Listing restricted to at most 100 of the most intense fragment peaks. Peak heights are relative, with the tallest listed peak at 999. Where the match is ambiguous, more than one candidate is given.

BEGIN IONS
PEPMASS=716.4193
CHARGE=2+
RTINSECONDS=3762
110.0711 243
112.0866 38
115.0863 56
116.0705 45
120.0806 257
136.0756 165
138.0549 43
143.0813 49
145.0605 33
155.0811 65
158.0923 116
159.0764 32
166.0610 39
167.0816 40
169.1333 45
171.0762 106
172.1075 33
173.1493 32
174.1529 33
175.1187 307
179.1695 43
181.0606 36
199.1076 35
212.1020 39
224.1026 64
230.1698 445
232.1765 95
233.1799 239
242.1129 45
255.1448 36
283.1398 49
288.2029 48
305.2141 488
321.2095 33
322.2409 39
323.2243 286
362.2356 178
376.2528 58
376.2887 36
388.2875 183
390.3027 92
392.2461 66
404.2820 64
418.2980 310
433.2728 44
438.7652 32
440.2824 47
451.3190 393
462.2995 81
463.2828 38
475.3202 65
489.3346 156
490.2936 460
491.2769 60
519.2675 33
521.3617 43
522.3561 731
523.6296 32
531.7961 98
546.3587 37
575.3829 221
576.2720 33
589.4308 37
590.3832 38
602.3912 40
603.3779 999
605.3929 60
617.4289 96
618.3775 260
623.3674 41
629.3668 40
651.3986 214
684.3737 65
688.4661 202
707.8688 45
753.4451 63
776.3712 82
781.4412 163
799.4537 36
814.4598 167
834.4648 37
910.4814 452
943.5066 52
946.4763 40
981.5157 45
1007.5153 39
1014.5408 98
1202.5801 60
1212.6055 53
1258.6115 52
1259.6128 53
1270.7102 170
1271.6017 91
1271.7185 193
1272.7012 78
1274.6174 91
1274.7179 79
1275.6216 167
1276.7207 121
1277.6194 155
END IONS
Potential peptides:
1. (tmtpro)-AIEYEAK(tmtpro) [60%]
2. (tmtpro)-AIEEYAK(tmtpro) [10%]
Identified fragments, taking the likeliest candidate:
- 136.0756: immonium Y
- 305.2141: intact tag
- 376.2528: b1
- 451.3190: y1
- 489.3346: b2
- 522.3561: y2
- 590.3832: a3
- 618.3775: b3
- 651.3986: y3
- 753.4451: a4
- 781.4412: b4
- 814.4598: y4
- 910.4814: b5
- 943.5066: y5
- 981.5157: b6

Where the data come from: Species sampled: Homo sapiens. The protease here was trypsin. Mass spectrometer Orbitrap Exploris 480, fragmentation HCD.